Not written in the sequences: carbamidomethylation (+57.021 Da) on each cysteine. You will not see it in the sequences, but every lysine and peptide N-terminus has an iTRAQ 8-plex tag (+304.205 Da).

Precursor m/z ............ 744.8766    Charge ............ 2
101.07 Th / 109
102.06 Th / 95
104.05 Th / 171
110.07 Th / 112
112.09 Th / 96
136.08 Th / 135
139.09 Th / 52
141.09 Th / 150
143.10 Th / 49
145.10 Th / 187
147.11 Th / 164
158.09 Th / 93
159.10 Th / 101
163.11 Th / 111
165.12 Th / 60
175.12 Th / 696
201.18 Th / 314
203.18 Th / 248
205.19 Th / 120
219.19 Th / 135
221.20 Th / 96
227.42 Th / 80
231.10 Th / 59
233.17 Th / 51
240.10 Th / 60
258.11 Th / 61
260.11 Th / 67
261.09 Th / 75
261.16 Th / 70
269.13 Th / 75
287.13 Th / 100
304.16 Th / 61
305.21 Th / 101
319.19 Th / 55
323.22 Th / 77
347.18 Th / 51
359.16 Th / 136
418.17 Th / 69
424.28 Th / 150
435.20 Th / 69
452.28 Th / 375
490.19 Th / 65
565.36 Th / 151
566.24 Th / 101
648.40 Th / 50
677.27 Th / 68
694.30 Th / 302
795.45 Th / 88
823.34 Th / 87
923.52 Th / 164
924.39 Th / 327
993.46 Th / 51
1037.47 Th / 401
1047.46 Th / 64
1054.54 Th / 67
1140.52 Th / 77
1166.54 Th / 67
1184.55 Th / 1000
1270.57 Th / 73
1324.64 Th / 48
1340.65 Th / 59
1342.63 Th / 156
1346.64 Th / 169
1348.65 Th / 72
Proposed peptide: FLTEQMMER (confident, 99%)
Calculated monoisotopic mass: 1487.7419 Da
Precursor mass error: -2.2 ppm
Intensity explained: 50%
Bonds covered: 8 of 8
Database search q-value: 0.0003
Residues whose order the peaks leave open: none
Fragment ions:
101.07 Th / 109 <imm Q>
102.06 Th / 95 <imm E>
104.05 Th / 171 <imm M>
110.07 Th / 112 <?>
112.09 Th / 96 <imm R-NH3>
136.08 Th / 135 <?>
139.09 Th / 52 <?>
141.09 Th / 150 <?>
143.10 Th / 49 <?>
145.10 Th / 187 <?>
147.11 Th / 164 <?>
158.09 Th / 93 <y1-NH3>
159.10 Th / 101 <?>
163.11 Th / 111 <?>
165.12 Th / 60 <?>
175.12 Th / 696 <y1>
201.18 Th / 314 <?>
203.18 Th / 248 <?>
205.19 Th / 120 <?>
219.19 Th / 135 <?>
221.20 Th / 96 <?>
227.42 Th / 80 <?>
231.10 Th / 59 <int(TE)>
233.17 Th / 51 <?>
240.10 Th / 60 <?>
258.11 Th / 61 <int(EQ)>
260.11 Th / 67 <int(QM)>
261.09 Th / 75 <int(ME)>
261.16 Th / 70 <?>
269.13 Th / 75 <?>
287.13 Th / 100 <y2-NH3>
304.16 Th / 61 <y2>
305.21 Th / 101 <whole tag>
319.19 Th / 55 <?>
323.22 Th / 77 <?>
347.18 Th / 51 <?>
359.16 Th / 136 <int(TEQ)>
418.17 Th / 69 <y3-NH3>
424.28 Th / 150 <a1>
435.20 Th / 69 <y3>
452.28 Th / 375 <b1>
490.19 Th / 65 <int(TEQM)>
565.36 Th / 151 <b2>
566.24 Th / 101 <y4>
648.40 Th / 50 <b3-H2O>
677.27 Th / 68 <y5-NH3>
694.30 Th / 302 <y5>
795.45 Th / 88 <b4>
823.34 Th / 87 <y6>
923.52 Th / 164 <b5>
924.39 Th / 327 <y7>
993.46 Th / 51 <?>
1037.47 Th / 401 <y8>
1047.46 Th / 64 <?>
1054.54 Th / 67 <b6>
1140.52 Th / 77 <?>
1166.54 Th / 67 <?>
1184.55 Th / 1000 <?>
1270.57 Th / 73 <?>
1324.64 Th / 48 <?>
1340.65 Th / 59 <?>
1342.63 Th / 156 <?>
1346.64 Th / 169 <?>
1348.65 Th / 72 <?>

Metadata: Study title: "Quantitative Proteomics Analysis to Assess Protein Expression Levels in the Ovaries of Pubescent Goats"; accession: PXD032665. Taxonomy: Capra hircus. Experimental condition: strain: Anhui white goat; material: ovary; itraq mix: prepubertal and pubertal ovaries. Proteins were subjected to digestion with trypsin. Tandem mass spectra were obtained on Q Exactive HF.